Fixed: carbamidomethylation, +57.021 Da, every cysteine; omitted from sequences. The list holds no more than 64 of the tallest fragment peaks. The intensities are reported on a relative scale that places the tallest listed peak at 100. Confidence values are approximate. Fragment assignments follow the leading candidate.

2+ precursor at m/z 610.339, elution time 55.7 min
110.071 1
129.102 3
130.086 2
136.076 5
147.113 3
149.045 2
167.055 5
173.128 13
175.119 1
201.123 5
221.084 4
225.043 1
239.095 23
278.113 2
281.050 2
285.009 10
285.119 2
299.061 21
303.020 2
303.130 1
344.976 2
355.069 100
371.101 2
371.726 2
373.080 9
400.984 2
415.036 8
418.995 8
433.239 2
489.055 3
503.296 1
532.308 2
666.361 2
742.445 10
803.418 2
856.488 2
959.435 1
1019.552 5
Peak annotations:
  147.113 y1 +K
  433.239 y4 +QGT
  532.308 y5 +V
  742.445 y7 +PL
  371.726 y7 2+
  856.488 y8 +N
  1019.552 y9 +Y
  201.123 b2 +TV
  129.102 y1-H2O
  130.086 y1-NH3
  173.128 a2
  136.076 immonium Y
Proposed sequence: TVYNPLVQGTK
Reliability: very strong, 99%
Modified residues: none
Formula: C55H90N14O17
Calculated monoisotopic mass: 1218.6608 Da
Intensity explained: 20%
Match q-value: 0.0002
Protein's organism: Phaffia rhodozyma
Precursor neutral mass: 1218.663 Da
Residues the ladder does not order: T1-V2, P5-L6, Q8-T10

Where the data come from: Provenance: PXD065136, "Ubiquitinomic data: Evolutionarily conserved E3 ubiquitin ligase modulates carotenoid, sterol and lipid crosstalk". Derived from Phaffia rhodozyma. The sample: strain: CBS 6938; genotype: wild type; material: cells; time: 12 h culture; extract: K-ε-GG ubiquitin remnant peptide enrichment. Proteolytic enzyme: trypsin. MS/MS on Q Exactive HF-X, fragmentation by HCD.